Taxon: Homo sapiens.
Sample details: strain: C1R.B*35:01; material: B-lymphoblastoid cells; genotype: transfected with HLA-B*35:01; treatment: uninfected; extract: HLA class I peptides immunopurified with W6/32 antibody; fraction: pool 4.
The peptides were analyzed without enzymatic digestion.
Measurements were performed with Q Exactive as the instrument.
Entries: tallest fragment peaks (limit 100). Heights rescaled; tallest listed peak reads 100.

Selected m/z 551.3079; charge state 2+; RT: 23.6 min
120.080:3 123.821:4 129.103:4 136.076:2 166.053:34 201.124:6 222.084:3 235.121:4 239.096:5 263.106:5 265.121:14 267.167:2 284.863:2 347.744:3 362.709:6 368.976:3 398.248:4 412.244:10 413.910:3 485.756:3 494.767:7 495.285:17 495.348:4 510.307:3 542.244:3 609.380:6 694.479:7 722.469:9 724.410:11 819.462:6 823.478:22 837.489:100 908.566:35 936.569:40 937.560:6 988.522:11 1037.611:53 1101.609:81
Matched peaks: y1 = 166.05 | y2 = 265.12 | y8 = 988.52 | y8++ = 494.77 | b4 = 495.35 | b5 = 609.38 | b6 = 722.47 | b7 = 837.49 | b8 = 936.57 | y2-CH4SO = 201.12 | y8-H2O++ = 485.76 | a8 = 908.57 | prec = 1101.61 | PRKNLD internal = 724.41
Possible peptides:
1. IPRKNLDVM[Oxidation]: confident, 99%
PTMs: oxidation on M9 | Elemental formula: C47H84N14O14S | Theoretical neutral mass: 1100.6012 Da | Error: +0.0 ppm | Matched intensity: 67% | Bonds covered: 6 of 8 | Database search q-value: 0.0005 | Source protein: Nucleolar protein 56 (NOP56, O00567) | Organism: Homo sapiens | Precursor neutral mass: 1100.601 Da